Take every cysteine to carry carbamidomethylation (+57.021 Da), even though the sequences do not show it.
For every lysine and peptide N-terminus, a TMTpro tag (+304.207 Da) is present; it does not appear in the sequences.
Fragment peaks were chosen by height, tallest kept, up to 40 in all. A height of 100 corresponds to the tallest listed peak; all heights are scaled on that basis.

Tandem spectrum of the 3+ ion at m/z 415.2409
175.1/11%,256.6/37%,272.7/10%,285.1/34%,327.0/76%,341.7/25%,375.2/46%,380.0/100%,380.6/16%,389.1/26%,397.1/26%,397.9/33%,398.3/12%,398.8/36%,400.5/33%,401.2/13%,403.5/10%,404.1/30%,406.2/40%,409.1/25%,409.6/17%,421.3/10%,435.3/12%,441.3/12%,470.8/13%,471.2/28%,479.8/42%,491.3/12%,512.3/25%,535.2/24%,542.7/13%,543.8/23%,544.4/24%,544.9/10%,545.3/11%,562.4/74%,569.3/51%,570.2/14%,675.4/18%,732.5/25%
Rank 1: VSALGHAER [99%]
Mods: only the fixed ones; Formula: C47[13C]7H91N15[15N]2O16; Calculated monoisotopic mass: 1242.7005 Da; Mass error: +0.3 ppm; Share of listed intensity explained: 42%; Backbone bonds with an ion: 7 of 8; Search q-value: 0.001; Protein: Uncharacterized protein (KY5_3963c, A0A291QB99); Protein positions: 35-43; Specificity: one end was not made by the enzyme; Stretches of unproven order: V1-S2
Peak labels: y1 = 175.1, y4++ = 256.6, y5++ = 285.1, y6++ = 341.7, y3 = 375.2, parent-H2O+++ = 409.6, b6++ = 435.3, b7++ = 470.8, b2 = 491.3, y4 = 512.3, b8++ = 535.2, b3-H2O = 544.4, b3 = 562.4, y5 = 569.3, y5 M+1 = 570.2, b4 = 675.4, b5 = 732.5

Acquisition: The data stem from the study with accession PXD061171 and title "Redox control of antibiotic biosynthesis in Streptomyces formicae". Sample organism: Streptomyces formicae. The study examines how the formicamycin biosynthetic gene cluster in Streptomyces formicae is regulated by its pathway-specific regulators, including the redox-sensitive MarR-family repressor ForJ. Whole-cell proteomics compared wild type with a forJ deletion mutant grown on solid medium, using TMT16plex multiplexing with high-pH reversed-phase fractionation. The sample: material: whole-cell biomass; medium: SFM agar; time: 5 days growth. Protein cleavage by trypsin. The measurements used Orbitrap Eclipse as the mass spectrometer and CID for fragmentation. Fragment m/z values are accurate only to about 0.5.